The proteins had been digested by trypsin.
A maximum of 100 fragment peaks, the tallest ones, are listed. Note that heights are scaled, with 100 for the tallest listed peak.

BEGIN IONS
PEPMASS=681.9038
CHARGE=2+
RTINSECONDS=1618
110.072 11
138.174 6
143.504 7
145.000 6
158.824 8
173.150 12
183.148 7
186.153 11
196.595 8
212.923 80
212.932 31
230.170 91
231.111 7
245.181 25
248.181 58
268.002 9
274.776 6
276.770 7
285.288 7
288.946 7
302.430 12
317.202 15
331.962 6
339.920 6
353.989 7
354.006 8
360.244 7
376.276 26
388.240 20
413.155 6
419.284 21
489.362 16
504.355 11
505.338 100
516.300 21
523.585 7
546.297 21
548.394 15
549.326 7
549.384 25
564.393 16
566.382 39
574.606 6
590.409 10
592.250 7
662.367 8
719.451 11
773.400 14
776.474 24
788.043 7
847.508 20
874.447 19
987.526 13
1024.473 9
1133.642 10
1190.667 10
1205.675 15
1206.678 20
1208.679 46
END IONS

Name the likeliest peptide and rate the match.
{"(tmt)-SAQAGETLK(tmt)": "99%"}

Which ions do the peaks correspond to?
cleaved tag = 230.170; b(1) = 317.202; a(2) = 360.244; y(1) = 376.276; b(2) = 388.240; y(2) = 489.362; b(3) = 516.300; y(3) = 590.409; y(4) = 719.451; b(6) = 773.400; y(5) = 776.474; y(6) = 847.508; b(7) = 874.447; b(8) = 987.526

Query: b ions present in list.
b1, b2, b3, b6, b7 and b8.

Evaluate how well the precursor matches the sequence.
The calculated m/z is 681.9033, so the error is +0.7 ppm.

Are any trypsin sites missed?
None.

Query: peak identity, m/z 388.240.
m/z 388.240 is identified as b(2), representing the first 2 residues (SA), charge 1+.